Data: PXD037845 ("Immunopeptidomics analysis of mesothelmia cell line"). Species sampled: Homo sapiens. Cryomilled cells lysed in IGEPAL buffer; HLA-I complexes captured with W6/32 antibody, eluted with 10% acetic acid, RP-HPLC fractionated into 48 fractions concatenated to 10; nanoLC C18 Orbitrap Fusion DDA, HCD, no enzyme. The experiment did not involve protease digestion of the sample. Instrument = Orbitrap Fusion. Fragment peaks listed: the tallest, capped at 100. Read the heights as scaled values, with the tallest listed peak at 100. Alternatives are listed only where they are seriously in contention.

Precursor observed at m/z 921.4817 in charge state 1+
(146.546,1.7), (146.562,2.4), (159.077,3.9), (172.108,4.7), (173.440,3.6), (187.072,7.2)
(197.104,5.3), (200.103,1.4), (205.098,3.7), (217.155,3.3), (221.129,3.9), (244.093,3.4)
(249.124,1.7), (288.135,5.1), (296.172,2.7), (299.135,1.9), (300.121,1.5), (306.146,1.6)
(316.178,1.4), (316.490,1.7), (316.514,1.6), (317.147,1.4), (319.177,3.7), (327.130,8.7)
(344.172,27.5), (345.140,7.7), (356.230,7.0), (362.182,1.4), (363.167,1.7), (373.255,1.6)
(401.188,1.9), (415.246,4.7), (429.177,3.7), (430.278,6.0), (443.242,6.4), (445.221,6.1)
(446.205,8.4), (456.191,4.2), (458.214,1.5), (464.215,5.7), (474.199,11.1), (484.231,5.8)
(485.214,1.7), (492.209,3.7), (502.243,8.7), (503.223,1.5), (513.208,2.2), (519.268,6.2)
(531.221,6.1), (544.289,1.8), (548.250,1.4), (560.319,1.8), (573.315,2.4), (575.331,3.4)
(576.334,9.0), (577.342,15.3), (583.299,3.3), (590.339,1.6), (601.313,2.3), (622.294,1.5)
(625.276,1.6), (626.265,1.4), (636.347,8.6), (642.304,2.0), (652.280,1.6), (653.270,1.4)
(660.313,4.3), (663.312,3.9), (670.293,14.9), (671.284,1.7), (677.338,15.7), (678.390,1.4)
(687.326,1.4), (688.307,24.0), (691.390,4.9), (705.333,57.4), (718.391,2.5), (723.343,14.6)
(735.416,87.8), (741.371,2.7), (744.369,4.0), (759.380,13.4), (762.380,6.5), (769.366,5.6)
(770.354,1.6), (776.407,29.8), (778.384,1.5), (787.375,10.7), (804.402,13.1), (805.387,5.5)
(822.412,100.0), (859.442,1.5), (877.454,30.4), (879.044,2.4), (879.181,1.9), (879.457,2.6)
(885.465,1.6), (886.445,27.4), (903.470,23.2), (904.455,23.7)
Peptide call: GEGTFGRVV - 99%
PTMs: none; Calculated monoisotopic mass: 920.4716 Da; Precursor mass error: +3.1 ppm; Explained intensity: 47%; Bond coverage: 7 of 8; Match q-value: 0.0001; From protein: Dual specificity protein kinase CLK2 (CLK2, P49760)
Fragment ions: a2 at 159.077 | b2 at 187.072 | y2 at 217.155 | b3 at 244.093 | internal-GTF-H2O at 288.135 | internal-GTF at 306.146 | a4 at 317.147 | b4-H2O at 327.130 | b4 at 345.140 | internal-GTFG at 363.167 | y3 at 373.255 | y4 at 430.278 | a5 at 464.215 | b5-H2O at 474.199 | b5 at 492.209 | b6-H2O at 531.221 | y5-NH3 at 560.319 | y5 at 577.342 | a7 at 677.338 | y6 at 678.390 | b7-H2O at 687.326 | b7-NH3 at 688.307 | b7 at 705.333 | y7-NH3 at 718.391 | y7 at 735.416 | a8 at 776.407 | b8-NH3 at 787.375 | b8 at 804.402 | parent-H2O at 903.470 | parent-NH3 at 904.455